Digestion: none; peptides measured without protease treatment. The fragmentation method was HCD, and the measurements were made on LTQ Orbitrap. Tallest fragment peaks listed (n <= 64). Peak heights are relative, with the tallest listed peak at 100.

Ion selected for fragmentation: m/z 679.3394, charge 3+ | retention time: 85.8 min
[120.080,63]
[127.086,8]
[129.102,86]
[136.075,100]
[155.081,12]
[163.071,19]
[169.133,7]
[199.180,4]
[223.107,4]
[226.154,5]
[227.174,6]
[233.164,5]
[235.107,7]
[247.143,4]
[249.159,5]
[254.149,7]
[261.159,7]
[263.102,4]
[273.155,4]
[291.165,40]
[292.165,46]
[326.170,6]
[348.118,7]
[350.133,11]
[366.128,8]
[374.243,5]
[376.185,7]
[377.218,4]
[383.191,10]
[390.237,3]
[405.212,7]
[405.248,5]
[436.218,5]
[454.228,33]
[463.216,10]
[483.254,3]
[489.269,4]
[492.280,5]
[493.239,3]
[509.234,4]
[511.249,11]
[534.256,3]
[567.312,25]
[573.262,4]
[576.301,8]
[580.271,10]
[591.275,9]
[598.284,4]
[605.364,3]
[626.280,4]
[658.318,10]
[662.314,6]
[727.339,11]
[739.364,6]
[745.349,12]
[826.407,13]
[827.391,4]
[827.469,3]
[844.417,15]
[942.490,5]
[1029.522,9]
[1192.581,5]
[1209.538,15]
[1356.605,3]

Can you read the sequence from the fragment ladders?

With m/z 679.3394 and charge 3+, the precursor has a neutral mass of 2034.996 Da.

y series, read from the C-terminus, beginning at water plus a proton (19.018):
y2 163.071: +144.053 = a gap that fits G + S (order open)
y3 291.165: +128.094 = K
y4 454.228: +163.063 = Y
y5 567.312: +113.084 = L/I
y7 827.469: +260.157 = a gap that fits F + L/I (order open)
y8 942.490: +115.021 = D
y9 1029.522: +87.032 = S
y10 1192.581: +163.059 = Y
MH+ - last y ion: 843.42 = a gap of unknown composition

b ions, from the N-terminus, starting at a proton (1.007):
b2 155.081: +154.074 = a gap that fits G + P (order open)
b3 254.149: +99.068 = V
b4 383.191: +129.042 = E
b? 511.249: +128.058 = a gap that fits Q, or A + G (order open)
b? 658.318: +147.069 = F
b? 745.349: +87.031 = S
b? 844.417: +99.068 = V
b? 1209.538: +365.121 = a gap of unknown composition
b? 1356.605: +147.067 = F

Between the cleavages of b 1356.605 and y 567.312, by the precursor mass: 113.09 = L/I

What the steps support is [gap 154.074]VE[gap 128.058]FSVYSDFLLYK[gap 144.053]; they leave the rest open. Each L may be isoleucine.

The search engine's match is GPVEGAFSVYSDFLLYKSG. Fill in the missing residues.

- GP: calculated 154.074, observed 154.074
- GA: calculated 128.059, observed 128.058
- SG: calculated 144.053, observed 144.053
Its calculated mass is 2034.994 Da, and the precursor gives 2034.996.

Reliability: firm
Interpreted peaks: 136.08: imm(Y); 120.08: imm(F); 292.17: int(YK); 291.17: y3; 454.23: y4; 567.31: y5; 163.07: y2; 844.42: b9; 1209.54: b12; 826.41: b9-H2O; 745.35: b8; 155.08: b2; 727.34: b8-H2O; 511.25: b6; 350.13: int(SDF); 658.32: b7; 383.19: b4; 463.22: int(SDFL); 1029.52: y9; 366.13: int(YSD); 127.09: a2; 376.19: int(DFL); 261.16: int(FL); 405.21: int(AFSV); 254.15: b3; 348.12: int(YSD-H2O); 235.11: int(FS); 227.17: int(LL); 326.17: int(PVE); 233.16: int(FL-CO); 405.25: int(LYK); 942.49: y8; 436.22: y4-H2O; 226.15: a3; 374.24: int(FLL); 492.28: int(LYKS); 1192.58: y10; 263.10: int(DF); 489.27: int(DFLL); 199.18: int(LL-CO); 273.16: y3-H2O; 483.25: a6; 390.24: int(LLY); 827.47: y7; 1356.61: b13; 493.24: b6-H2O